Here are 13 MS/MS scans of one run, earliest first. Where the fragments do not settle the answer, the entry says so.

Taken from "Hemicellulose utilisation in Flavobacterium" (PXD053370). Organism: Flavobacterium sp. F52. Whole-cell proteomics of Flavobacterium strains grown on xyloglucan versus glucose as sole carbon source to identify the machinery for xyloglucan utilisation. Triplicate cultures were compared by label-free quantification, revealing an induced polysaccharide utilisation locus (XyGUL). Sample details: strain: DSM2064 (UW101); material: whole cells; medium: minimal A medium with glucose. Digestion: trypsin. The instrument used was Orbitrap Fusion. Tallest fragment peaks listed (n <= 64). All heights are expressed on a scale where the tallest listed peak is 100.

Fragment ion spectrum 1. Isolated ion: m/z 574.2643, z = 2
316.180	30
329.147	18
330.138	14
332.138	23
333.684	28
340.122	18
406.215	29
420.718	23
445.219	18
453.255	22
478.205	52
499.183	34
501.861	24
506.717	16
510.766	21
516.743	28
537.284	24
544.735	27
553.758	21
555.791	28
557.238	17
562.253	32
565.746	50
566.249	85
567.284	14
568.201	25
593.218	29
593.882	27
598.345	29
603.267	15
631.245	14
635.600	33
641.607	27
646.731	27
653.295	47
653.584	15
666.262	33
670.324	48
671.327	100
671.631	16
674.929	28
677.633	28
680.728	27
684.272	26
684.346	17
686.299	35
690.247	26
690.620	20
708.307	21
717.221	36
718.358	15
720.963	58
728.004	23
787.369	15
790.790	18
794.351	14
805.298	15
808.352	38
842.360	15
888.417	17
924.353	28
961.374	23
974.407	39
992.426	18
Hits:
  RGQVNDMGDR (prob. 0.60)
Fragment ions: y(4) = 478.205, b(6) = 670.324, y(3)-NH3 = 330.138, y(6)-NH3 = 690.247, y(9)-NH3 = 974.407, b(5)-H2O = 537.284, b(6)-NH3 = 653.295, prec-NH3²⁺ = 565.746

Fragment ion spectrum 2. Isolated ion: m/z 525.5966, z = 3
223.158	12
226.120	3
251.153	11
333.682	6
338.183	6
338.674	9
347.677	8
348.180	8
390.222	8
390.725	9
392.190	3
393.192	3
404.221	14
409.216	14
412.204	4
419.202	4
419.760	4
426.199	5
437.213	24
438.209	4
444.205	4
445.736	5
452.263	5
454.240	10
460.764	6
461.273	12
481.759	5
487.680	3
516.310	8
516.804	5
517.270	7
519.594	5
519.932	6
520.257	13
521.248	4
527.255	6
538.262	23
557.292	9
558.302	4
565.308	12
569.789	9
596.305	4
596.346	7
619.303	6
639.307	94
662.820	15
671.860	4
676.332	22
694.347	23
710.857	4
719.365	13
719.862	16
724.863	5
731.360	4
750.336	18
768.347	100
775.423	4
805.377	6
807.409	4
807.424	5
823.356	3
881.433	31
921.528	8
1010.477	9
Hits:
  HLADKEIETEAYR (prob. 0.99)
Mods: none
Precursor mass error: -3.6 ppm
Bond coverage: 10 of 12
Fragment ions: y(2) +YR = 338.183, y(3) +A = 409.216, y(4) +E = 538.262, y(5) +T = 639.307, y(6) +E = 768.347, y(7) +I = 881.433, y(8) +E = 1010.477, y(9)²⁺ +K = 569.789, y(11)²⁺ +AD = 662.820, y(12)²⁺ +L = 719.365, b(2) +HL = 251.153, b(4) +AD = 437.213, b(5) +K = 565.308, b(6) +E = 694.347, b(6)²⁺ = 347.677, b(7) +I = 807.424, b(7)²⁺ = 404.221, b(11)²⁺ = 619.303, y(3)-NH3 = 392.190, y(4)-H2O = 520.257, y(6)-H2O = 750.336, y(12)-NH3²⁺ = 710.857, b(4)-H2O = 419.202, b(6)-H2O = 676.332, b(6)-H2O²⁺ = 338.674, a(2) = 223.158, prec-H2O³⁺ = 519.594, int. ADKE = 444.205, prec-H2O³⁺ M+1 = 519.932, y(12)²⁺ M+1 = 719.862

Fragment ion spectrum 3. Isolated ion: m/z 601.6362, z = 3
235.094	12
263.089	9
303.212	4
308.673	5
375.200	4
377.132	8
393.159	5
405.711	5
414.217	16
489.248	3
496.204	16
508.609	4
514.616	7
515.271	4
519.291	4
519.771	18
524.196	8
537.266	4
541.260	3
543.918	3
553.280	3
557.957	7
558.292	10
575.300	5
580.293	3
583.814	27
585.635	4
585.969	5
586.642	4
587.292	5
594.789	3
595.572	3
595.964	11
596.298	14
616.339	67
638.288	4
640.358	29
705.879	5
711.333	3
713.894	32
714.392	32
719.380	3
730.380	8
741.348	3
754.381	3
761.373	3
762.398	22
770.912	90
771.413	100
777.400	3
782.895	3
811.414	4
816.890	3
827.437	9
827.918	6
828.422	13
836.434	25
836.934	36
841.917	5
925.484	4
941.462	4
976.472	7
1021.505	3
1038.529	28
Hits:
  MMNFIKPNPNPSEKR (prob. 0.99)
Mods: none
Precursor mass error: -5.5 ppm
Bond coverage: 12 of 14
Fragment ions: y(2) +KR = 303.212, y(4) +SE = 519.291, y(5) +P = 616.339, y(5)²⁺ = 308.673, y(6) +N = 730.380, y(7) +P = 827.437, y(7)²⁺ = 414.217, y(8) +N = 941.462, y(9) +P = 1038.529, y(9)²⁺ = 519.771, y(10)²⁺ +K = 583.814, y(11)²⁺ +I = 640.358, y(12)²⁺ +F = 713.894, y(13)²⁺ +N = 770.912, y(14)²⁺ +M = 836.434, y(14)³⁺ = 557.957, b(2) +MM = 263.089, b(3) +N = 377.132, b(4) +F = 524.196, b(8) = 976.472, b(9)²⁺ +P = 537.266, y(7)-NH3²⁺ = 405.711, y(9)-NH3 = 1021.505, y(10)-NH3²⁺ = 575.300, y(13)-NH3²⁺ = 762.398, y(14)-NH3²⁺ = 827.918, a(2) = 235.094, a(4) = 496.204, prec-NH3³⁺ = 595.964, int. NFI = 375.200, int. MNF = 393.159, y(14)³⁺ M+1 = 558.292, prec-NH3³⁺ M+1 = 596.298, y(12)²⁺ M+1 = 714.392, y(13)²⁺ M+1 = 771.413, y(14)²⁺ M+1 = 836.934

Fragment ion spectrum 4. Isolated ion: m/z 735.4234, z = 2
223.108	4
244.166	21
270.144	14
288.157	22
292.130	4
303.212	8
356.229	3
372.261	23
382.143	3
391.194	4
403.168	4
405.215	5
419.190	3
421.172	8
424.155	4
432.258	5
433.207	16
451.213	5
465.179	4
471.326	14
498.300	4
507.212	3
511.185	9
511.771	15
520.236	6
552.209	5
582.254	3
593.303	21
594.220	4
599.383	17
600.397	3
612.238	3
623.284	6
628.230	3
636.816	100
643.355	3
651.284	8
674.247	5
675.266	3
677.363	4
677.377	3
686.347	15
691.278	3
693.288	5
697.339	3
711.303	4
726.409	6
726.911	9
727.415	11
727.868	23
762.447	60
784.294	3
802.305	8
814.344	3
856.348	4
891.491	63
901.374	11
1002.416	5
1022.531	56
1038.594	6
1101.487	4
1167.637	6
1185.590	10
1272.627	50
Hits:
  VRIEQLAIDEKR (prob. 0.90)
Mods: none
Precursor mass error: -2.7 ppm
Bond coverage: 3 of 11
Fragment ions: y(2) +KR = 303.212, y(3) +E = 432.258, b(4) = 498.300, b(9) = 1038.594, b(10) +E = 1167.637, y(11)-NH3²⁺ = 677.377, prec-H2O²⁺ = 726.409, prec-NH3²⁺ = 726.911, prec-NH3²⁺ M+1 = 727.415

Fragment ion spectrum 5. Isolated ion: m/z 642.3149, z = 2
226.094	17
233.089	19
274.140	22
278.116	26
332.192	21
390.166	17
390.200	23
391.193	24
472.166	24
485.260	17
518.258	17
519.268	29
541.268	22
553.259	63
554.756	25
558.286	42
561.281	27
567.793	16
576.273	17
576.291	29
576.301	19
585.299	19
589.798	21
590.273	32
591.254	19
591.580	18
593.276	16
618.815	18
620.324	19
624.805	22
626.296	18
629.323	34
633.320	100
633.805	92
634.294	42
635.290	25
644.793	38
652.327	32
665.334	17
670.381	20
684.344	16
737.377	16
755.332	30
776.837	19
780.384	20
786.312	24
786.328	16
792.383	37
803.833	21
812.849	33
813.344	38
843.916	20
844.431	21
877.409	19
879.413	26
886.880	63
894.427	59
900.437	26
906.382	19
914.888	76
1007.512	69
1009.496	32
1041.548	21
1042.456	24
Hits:
  FIEYGANVNEK (prob. 0.90)
Mods: none
Precursor mass error: -3.2 ppm
Bond coverage: 3 of 10
Fragment ions: b(3) +FIE = 390.200, b(4) +Y = 553.259, b(8) = 894.427, y(5)-H2O = 585.299, b(8)-NH3 = 877.409, prec-H2O²⁺ = 633.320, prec-NH3²⁺ = 633.805

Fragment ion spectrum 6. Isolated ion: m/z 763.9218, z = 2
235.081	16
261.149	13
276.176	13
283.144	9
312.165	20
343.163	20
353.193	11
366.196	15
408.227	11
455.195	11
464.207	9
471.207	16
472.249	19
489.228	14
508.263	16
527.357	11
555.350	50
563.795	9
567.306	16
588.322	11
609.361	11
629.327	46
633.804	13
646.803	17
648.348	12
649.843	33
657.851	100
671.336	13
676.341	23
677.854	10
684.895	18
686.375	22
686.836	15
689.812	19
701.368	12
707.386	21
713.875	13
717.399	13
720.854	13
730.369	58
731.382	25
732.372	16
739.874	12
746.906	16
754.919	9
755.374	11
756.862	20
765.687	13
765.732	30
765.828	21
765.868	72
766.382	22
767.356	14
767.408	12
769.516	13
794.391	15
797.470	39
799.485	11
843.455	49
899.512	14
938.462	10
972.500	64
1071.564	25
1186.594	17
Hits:
  IVKDVEITPEEVR (prob. 0.99)
Mods: none
Precursor mass error: -4.0 ppm
Bond coverage: 8 of 12
Fragment ions: y(5) = 629.327, y(6) +T = 730.369, y(7) +I = 843.455, y(8) +E = 972.500, y(9) +V = 1071.564, y(10) +D = 1186.594, y(11)²⁺ +K = 657.851, y(12)²⁺ +V = 707.386, b(5) = 555.350, b(7) +EI = 797.470, a(5) = 527.357, prec-H2O²⁺ = 754.919

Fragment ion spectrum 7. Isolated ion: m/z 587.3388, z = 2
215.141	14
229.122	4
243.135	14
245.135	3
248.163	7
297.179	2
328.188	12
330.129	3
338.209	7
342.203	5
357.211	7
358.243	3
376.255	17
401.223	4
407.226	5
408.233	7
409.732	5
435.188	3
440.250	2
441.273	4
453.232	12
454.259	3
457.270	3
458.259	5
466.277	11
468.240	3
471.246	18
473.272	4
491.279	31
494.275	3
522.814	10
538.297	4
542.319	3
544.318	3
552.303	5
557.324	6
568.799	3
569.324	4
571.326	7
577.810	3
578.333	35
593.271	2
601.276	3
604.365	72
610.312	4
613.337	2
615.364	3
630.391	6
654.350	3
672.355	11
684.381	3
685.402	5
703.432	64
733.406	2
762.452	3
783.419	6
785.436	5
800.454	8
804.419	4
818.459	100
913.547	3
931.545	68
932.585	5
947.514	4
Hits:
  ELLDVIDKTK (prob. 0.99)
Mods: none
Precursor mass error: -1.9 ppm
Bond coverage: 8 of 9
Fragment ions: y(2) +TK = 248.163, y(3) +K = 376.255, y(4) +D = 491.279, y(5) +I = 604.365, y(6) +V = 703.432, y(7) +D = 818.459, y(7)²⁺ = 409.732, y(8) +L = 931.545, y(8)²⁺ = 466.277, y(9)²⁺ +L = 522.814, b(2) +EL = 243.135, b(4) +LD = 471.246, y(3)-H2O = 358.243, y(4)-H2O = 473.272, y(7)-H2O = 800.454, y(7)-NH3²⁺ = 401.223, y(8)-H2O = 913.547, y(8)-H2O²⁺ = 457.270, b(3)-H2O = 338.209, b(4)-H2O = 453.232, b(5)-H2O = 552.303, a(2) = 215.141, prec-H2O²⁺ = 578.333, int. LDV = 328.188, int. LLD = 342.203, int. IDK = 357.211, int. LLDV = 441.273, int. IDKT = 458.259

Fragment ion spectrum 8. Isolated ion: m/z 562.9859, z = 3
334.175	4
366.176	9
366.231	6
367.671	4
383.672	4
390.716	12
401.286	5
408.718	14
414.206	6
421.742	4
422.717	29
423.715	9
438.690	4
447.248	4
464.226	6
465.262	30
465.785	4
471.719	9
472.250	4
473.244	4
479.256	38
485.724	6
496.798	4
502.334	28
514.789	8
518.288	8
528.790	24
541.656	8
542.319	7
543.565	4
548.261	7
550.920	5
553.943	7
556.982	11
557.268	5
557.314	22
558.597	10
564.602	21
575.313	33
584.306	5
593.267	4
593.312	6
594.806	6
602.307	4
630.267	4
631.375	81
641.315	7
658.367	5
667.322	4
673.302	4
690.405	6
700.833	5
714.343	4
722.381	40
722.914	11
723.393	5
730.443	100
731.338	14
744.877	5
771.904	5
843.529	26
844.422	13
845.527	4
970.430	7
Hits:
  DKKPDM[Oxidation]ILVETIIR (prob. 0.99)
Mods: oxidation on M6
Precursor mass error: -1.6 ppm
Bond coverage: 8 of 13
Fragment ions: y(3) +IIR = 401.286, y(4) +T = 502.334, y(5) +E = 631.375, y(6) +V = 730.443, y(7) +L = 843.529, y(11)²⁺ = 658.367, b(5) = 584.306, b(6) +M[Oxidation] = 731.338, b(6)²⁺ = 366.176, b(7) +I = 844.422, b(7)²⁺ = 422.717, b(8)²⁺ +L = 479.256, b(9)²⁺ +V = 528.790, b(10)²⁺ +E = 593.312, b(7)-NH3²⁺ = 414.206, prec-CH4SO³⁺ = 541.656, prec-H2O³⁺ = 556.982, prec-NH3³⁺ = 557.314

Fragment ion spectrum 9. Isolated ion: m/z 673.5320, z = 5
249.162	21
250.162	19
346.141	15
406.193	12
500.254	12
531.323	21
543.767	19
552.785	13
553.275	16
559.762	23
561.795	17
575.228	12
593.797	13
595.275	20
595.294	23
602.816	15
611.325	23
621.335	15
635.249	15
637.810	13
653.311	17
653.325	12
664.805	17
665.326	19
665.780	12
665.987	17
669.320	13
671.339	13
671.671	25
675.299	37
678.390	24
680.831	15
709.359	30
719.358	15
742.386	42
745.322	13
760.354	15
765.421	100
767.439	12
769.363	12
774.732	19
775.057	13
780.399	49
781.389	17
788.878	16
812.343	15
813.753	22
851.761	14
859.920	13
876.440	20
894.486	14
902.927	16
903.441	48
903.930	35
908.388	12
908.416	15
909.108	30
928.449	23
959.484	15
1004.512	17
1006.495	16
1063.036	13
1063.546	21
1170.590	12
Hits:
  YLESFGDNVDVLGVHHSTGDVTQQSFDIKR (prob. 0.90)
Mods: none
Precursor mass error: +2.0 ppm
Bond coverage: 12 of 29
Fragment ions: y(4) = 531.323, y(5) +F = 678.390, y(6) +S = 765.421, y(9)²⁺ +TQQ = 561.795, y(10)²⁺ +V = 611.325, y(15)²⁺ = 859.920, y(16)²⁺ +H = 928.449, y(18)²⁺ +GV = 1006.495, y(18)³⁺ = 671.339, y(19)²⁺ +L = 1063.036, y(21)³⁺ +DV = 780.399, b(3) +YLE = 406.193, b(7) = 812.343, y(8)-NH3 = 1004.512, y(9)-H2O²⁺ = 552.785, y(9)-NH3²⁺ = 553.275, y(10)-NH3²⁺ = 602.816, a(2) = 249.162, y(18)³⁺ M+1 = 671.671, y(19)²⁺ M+1 = 1063.546

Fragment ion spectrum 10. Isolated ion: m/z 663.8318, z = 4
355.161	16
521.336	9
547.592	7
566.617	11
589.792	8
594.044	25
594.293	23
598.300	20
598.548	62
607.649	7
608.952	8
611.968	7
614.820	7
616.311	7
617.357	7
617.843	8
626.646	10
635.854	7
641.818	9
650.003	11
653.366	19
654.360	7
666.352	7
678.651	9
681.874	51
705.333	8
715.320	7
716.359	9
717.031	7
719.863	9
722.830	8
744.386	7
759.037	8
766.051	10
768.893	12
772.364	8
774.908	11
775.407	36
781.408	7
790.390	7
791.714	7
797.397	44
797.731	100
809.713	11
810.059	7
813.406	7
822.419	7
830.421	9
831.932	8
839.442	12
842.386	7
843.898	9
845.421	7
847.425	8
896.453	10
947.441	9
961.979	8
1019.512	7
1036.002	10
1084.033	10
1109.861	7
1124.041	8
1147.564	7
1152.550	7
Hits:
  YVPQELMDQWELRDPVTNYKK (prob. 0.90)
Mods: none
Precursor mass error: -2.7 ppm
Bond coverage: 8 of 20
Fragment ions: y(5) = 653.366, y(10)²⁺ = 617.357, y(11)²⁺ +E = 681.874, y(12)²⁺ +W = 774.908, y(14)²⁺ +DQ = 896.453, y(15)²⁺ +M = 961.979, y(19)³⁺ = 797.397, y(19)⁴⁺ = 598.300, y(20)³⁺ +V = 830.421, y(19)³⁺ M+1 = 797.731

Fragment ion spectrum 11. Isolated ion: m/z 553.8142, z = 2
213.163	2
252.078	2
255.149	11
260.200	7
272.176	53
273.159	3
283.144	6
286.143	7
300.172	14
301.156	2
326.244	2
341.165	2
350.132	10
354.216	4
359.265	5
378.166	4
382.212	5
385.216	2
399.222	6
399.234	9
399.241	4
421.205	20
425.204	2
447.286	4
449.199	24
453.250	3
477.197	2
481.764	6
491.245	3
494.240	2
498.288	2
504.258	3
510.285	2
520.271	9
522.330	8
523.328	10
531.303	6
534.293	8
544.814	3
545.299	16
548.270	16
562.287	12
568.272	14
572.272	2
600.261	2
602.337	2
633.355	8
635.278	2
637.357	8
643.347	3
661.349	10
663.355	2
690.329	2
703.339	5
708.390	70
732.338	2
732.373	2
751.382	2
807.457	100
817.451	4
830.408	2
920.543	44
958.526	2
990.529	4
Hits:
  WLVADYVLK (prob. 0.99)
Mods: none
Precursor mass error: -3.0 ppm
Bond coverage: 7 of 8
Fragment ions: y(2) +LK = 260.200, y(3) +V = 359.265, y(4) +Y = 522.330, y(5) +D = 637.357, y(6) +A = 708.390, y(7) +V = 807.457, y(8) +L = 920.543, b(2) +WL = 300.172, b(3) +V = 399.241, a(2) = 272.176, prec-H2O²⁺ = 544.814, prec-NH3²⁺ = 545.299, int. VAD = 286.143, int. DYV = 378.166, int. LVAD = 399.222

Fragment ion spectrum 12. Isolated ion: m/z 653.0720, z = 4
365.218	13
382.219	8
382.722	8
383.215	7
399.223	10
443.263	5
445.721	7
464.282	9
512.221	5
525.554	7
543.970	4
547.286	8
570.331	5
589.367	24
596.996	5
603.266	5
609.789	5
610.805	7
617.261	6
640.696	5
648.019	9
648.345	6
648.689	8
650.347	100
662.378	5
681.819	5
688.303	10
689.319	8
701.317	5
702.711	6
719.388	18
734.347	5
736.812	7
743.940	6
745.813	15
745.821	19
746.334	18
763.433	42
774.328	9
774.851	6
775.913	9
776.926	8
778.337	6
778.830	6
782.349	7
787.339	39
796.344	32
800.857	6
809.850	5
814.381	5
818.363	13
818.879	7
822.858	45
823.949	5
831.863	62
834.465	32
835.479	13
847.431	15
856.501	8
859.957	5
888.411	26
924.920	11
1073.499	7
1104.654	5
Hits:
  GDLEVDEHHTIEDTAIALGEVFAK (prob. 0.90)
Mods: none
Precursor mass error: -2.6 ppm
Bond coverage: 9 of 23
Fragment ions: y(3) +FAK = 365.218, y(4) +V = 464.282, y(6) +GE = 650.347, y(7) +L = 763.433, y(7)²⁺ = 382.219, y(8) +A = 834.465, b(12)²⁺ = 688.303, b(13)²⁺ +D = 745.821, b(14)²⁺ +T = 796.344, b(15)²⁺ +A = 831.863, b(16)²⁺ +I = 888.411, b(20)²⁺ = 1073.499, b(13)-H2O²⁺ = 736.812, b(14)-H2O²⁺ = 787.339, b(15)-H2O²⁺ = 822.858, int. LGEV = 399.223

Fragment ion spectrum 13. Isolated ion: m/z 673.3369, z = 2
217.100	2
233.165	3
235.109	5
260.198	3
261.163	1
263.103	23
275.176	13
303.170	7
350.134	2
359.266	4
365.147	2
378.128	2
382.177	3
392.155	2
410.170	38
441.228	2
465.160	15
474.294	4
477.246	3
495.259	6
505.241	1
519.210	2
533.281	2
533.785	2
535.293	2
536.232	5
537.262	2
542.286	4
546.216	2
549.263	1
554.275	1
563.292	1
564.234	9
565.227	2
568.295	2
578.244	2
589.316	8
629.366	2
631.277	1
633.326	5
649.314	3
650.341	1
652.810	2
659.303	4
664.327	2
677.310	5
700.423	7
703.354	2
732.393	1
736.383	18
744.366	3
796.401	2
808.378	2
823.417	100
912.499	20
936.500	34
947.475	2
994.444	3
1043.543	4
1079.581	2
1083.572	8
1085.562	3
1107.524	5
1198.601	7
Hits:
  FDFISFDDVIK (prob. 0.50)
  FDFISFDDVLK (prob. 0.50)
Fragment ions for the first candidate: y(2) +IK = 260.198, y(3) +V = 359.266, y(4) +D = 474.294, y(5) +D = 589.316, y(6) +F = 736.383, y(7) +S = 823.417, y(8) +I = 936.500, y(9) +F = 1083.572, y(9)²⁺ = 542.286, y(10) +D = 1198.601, b(2) +FD = 263.103, b(3) +F = 410.170, y(9)-H2O²⁺ = 533.281, y(9)-NH3²⁺ = 533.785, b(3)-H2O = 392.155, b(4)-H2O = 505.241, a(2) = 235.109, a(3) = 382.177, prec-H2O²⁺ = 664.327, int. SFD = 350.134, int. FDD = 378.128, int. SFDD = 465.160, int. FISF = 495.259